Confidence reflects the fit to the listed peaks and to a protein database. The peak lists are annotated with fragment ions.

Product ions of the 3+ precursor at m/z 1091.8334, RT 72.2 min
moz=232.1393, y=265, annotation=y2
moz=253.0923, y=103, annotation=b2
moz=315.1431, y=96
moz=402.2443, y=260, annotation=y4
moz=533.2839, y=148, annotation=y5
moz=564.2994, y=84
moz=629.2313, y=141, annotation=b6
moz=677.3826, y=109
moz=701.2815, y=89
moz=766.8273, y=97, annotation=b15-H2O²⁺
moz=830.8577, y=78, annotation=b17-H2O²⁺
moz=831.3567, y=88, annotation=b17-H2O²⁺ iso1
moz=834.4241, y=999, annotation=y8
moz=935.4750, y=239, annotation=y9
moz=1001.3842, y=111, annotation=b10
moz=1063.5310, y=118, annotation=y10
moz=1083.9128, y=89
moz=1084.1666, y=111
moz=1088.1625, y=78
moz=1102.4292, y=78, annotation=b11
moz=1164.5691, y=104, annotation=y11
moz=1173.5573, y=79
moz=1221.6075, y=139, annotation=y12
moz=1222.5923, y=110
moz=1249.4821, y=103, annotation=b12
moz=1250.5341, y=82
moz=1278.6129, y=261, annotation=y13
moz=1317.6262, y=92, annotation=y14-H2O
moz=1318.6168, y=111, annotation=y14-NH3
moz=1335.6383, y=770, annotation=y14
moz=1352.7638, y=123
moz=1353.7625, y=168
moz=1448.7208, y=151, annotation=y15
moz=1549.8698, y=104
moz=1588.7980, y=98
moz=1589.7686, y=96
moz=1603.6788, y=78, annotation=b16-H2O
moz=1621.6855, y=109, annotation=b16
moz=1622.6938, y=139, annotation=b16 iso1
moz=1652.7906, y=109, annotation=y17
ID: DHAGM[Oxidation]TPSGMTFSTLAGM[Oxidation]IGGGTQTPGFMGIGR (confidence 0.98)
Modified residues: oxidation on M5 and oxidation on M18 | Calculated mass: 3272.4723 Da | Mass error: +1.9 ppm | Intensity explained: 76% | Backbone bonds with an ion: 17 of 32 | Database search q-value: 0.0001 | Source protein: Carbon monoxide dehydrogenase/acetyl-CoA synthase subunit alpha (P27988) | Protein's organism: Moorella thermoacetica | Stretches of unproven order: D1-H2, A3-T6, P7-M10, S13-A16, G17-M18, P26-F28, G30-I31, G32-R33

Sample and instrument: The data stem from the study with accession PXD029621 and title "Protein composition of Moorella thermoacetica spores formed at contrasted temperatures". The material is from Moorella thermoacetica ATCC 39073. Sample details: strain: ATCC 39073; material: spores; treatment: sporulation at 55 °C; medium: meat liver agar; extract: total spore protein extract. Digested with trypsin. Measured on Exactive Plus (HCD).